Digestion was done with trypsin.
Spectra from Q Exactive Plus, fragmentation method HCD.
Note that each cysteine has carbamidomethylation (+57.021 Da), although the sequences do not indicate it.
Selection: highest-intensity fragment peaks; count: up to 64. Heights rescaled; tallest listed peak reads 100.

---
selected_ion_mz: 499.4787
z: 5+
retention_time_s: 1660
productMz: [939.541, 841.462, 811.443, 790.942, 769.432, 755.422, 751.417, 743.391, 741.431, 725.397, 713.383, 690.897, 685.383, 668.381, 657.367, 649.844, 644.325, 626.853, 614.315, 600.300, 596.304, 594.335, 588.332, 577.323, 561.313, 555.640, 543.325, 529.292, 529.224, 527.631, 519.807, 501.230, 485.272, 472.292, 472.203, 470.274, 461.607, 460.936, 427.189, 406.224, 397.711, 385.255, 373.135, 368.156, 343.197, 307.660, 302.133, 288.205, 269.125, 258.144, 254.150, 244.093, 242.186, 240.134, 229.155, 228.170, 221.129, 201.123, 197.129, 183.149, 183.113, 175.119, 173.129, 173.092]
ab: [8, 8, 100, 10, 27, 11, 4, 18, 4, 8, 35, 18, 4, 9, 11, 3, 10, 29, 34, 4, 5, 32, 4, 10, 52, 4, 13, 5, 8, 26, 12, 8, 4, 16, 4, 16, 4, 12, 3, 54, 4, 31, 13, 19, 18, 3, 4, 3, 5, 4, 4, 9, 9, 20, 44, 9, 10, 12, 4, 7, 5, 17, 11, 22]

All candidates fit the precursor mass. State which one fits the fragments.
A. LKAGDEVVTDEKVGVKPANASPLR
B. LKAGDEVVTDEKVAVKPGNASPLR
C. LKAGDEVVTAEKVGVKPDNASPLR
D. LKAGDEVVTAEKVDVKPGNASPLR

The answer is D.

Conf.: almost certain
Marked peaks: 175.119 is y1 | 288.205 is y2 | 385.255 is y3 | 472.292 is y4 | 543.325 is y5 | 657.367 is y6 | 811.443 is y8 | 406.224 is y8++ | 939.541 is y9 | 470.274 is y9++ | 519.807 is y10++ | 577.323 is y11++ | 626.853 is y12++ | 690.897 is y13++ | 460.936 is y13+++ | 755.422 is y14++ | 790.942 is y15++ | 527.631 is y15+++ | 841.462 is y16++ | 561.313 is y16+++ | 594.335 is y17+++ | 242.186 is b2 | 485.272 is b5 | 614.315 is b6 | 307.660 is b6++ | 713.383 is b7 | 397.711 is y8-NH3++ | 596.304 is b6-H2O | 685.383 is a7 | 173.092 is internal TA | 173.129 is internal VT-CO | 183.113 is internal VT-H2O | 201.123 is internal VT | 228.170 is internal KV | 240.134 is internal EK-H2O | 244.093 is internal AGD | 258.144 is internal EK | 269.125 is internal PGN | 302.133 is internal TAE | 343.197 is internal KVD | 373.135 is internal AGDE